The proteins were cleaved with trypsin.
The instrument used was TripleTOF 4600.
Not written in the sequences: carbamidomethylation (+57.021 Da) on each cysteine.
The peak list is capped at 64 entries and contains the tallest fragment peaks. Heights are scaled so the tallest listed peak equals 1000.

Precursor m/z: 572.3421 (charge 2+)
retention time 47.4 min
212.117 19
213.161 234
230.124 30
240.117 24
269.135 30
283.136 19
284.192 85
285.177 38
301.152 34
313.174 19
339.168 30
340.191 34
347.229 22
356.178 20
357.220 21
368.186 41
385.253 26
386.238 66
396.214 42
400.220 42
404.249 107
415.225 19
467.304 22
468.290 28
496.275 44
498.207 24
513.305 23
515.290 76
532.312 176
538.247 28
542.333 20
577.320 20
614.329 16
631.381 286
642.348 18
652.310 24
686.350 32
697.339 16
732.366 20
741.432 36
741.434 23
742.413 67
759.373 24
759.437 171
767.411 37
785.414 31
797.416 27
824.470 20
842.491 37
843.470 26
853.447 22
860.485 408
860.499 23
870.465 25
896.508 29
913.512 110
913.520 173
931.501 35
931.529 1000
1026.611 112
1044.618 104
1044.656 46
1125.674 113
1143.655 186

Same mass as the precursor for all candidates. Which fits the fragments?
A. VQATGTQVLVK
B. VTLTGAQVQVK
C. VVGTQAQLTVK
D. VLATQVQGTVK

D. b and y ion matches: 4 for A, 1 for B, 3 for C and 10 for D.

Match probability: 99%
Fragment matches: b2 at 213.161, ATQ internal at 301.152, y3 at 347.229, y4-H2O at 386.238, ATQV internal at 400.220, y4 at 404.249, b5-NH3 at 496.275, b5 at 513.305, y5-NH3 at 515.290, y5 at 532.312, y6 at 631.381, y7-H2O at 741.432, y7-NH3 at 742.413, y7 at 759.437, y8-NH3 at 843.470, y8 at 860.485, y9-H2O at 913.512, y9 at 931.529, y10-H2O at 1026.611, y10 at 1044.618